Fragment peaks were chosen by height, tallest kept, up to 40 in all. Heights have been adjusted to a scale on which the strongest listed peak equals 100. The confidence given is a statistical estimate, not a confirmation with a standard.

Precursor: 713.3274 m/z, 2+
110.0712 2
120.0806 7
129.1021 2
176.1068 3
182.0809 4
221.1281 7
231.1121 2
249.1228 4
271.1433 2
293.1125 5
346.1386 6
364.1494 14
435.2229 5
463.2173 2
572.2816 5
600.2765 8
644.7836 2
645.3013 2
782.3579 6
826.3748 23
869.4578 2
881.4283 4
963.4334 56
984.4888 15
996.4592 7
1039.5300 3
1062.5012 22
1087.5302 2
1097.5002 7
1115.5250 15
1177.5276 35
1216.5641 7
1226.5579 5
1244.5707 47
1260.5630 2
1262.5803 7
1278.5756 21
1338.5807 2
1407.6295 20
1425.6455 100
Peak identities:
* 182.08 = y1
* 826.37 = y6
* 963.43 = y7
* 1062.50 = y8
* 1177.53 = y9
* 1278.58 = y10
* 249.12 = b2
* 364.15 = b3
* 463.22 = b4
* 600.28 = b5
* 869.46 = b7
* 984.49 = b8
* 1115.53 = b9
* 1244.57 = b10
* 293.11 = y2-H2O
* 1260.56 = y10-H2O
* 231.11 = b2-H2O
* 346.14 = b3-H2O
* 1226.56 = b10-H2O
* 221.13 = a2
* 435.22 = a4
* 572.28 = a5
* 1087.53 = a9
* 1425.65 = p
* 110.07 = immonium H
* 120.08 = immonium F
Leading candidate: FTDVHIRDMEY
Posterior probability: 99%
Other possibilities: -
PTMs: none
Chemical formula: C63H92N16O20S
Monoisotopic mass: 1424.6395 Da
Mass error: +0.6 ppm
Matched intensity: 85%
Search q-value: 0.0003
Organism: Homo sapiens
Order not shown by the fragments: I6-R7

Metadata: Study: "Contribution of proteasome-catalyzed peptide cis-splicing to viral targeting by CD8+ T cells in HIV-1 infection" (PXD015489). Organism(s): Homo sapiens. Recorded for this sample: strain: C8166; material: T cell line cells; treatment: uninfected; extract: HLA class I-bound peptides (W6/32 immunoprecipitation). Take into account that no protease digestion was applied to these peptides. The mass spectrometer used for acquisition was Orbitrap Fusion Lumos.